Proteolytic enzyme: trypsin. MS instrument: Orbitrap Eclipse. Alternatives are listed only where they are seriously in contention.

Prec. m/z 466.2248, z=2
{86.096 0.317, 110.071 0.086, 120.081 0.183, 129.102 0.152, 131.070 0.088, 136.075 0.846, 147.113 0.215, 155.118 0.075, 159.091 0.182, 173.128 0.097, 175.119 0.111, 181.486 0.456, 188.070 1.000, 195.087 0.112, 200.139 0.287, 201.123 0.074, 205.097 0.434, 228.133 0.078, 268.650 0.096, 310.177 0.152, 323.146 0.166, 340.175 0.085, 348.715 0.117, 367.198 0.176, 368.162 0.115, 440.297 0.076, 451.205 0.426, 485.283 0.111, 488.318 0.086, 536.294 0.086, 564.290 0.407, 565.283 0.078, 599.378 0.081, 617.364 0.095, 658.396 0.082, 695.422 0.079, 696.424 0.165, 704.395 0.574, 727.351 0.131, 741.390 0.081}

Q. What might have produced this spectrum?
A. {"GHQQLYW": 0.98}

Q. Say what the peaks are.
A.
imm. L/I	86.10
imm. H	110.07
imm. Y	136.08
imm. W	159.09
b_2	195.09
y_1	205.10
b_3	323.15
y_2	368.16
b_4	451.21
a_5	536.29
b_5	564.29
b_6	727.35

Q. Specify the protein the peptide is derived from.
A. Small ribosomal subunit protein uS14 (RPS29, P62273), residues 2 to 8.

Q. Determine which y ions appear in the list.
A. y1 and y2.